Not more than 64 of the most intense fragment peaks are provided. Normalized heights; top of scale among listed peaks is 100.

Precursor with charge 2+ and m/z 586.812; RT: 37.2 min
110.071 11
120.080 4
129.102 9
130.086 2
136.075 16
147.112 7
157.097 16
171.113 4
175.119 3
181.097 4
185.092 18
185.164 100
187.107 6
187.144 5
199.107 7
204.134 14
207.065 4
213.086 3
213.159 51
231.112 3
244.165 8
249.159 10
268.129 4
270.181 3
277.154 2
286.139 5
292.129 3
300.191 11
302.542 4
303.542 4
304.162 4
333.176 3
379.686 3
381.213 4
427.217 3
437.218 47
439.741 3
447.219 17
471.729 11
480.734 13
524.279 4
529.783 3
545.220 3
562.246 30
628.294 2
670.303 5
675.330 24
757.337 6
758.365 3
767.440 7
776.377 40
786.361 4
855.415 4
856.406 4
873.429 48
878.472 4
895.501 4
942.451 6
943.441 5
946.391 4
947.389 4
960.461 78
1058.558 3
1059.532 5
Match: LVSPTIDNEGK, near certain
Chemical formula: C50H85N13O19
Calculated monoisotopic mass: 1171.6085 Da
Matched intensity: 81%
Backbone bonds with an ion: 10 of 10
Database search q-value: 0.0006
Stretches of unproven order: none
Annotation: y1-H2O (129.102); y1-NH3 (130.086); y1 (147.112); internal SP-CO (157.097); internal PT-CO (171.113); internal PT-H2O (181.097); internal SP (185.092); a2 (185.164); y2-NH3 (187.107); internal PT (199.107); y2 (204.134); b2 (213.159); internal SPT-H2O (268.129); internal SPT (286.139); b3 (300.191); y3 (333.176); y7-H2O^2 (379.686); internal PTID (427.217); y8^2 (437.218); y4 (447.219); y9-H2O^2 (471.729); y9^2 (480.734); y5-NH3 (545.220); y5 (562.246); internal PTIDNE (670.303); y6 (675.330); y7-H2O (758.365); y7 (776.377); y8-H2O (855.415); y8-NH3 (856.406); y8 (873.429); y9-H2O (942.451); y9-NH3 (943.441); y9 (960.461); y10 (1059.532)

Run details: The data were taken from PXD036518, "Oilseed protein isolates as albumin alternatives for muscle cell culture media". The sample: organism: Brassica napus; material: rapeseed protein isolate; extract: alkaline extraction, acid precipitation, soluble at pH 7.2, ultrafiltration 3 kDa. Enzymatic digestion was performed using trypsin. The instrument was Orbitrap Exploris 480, and the fragmentation method was HCD.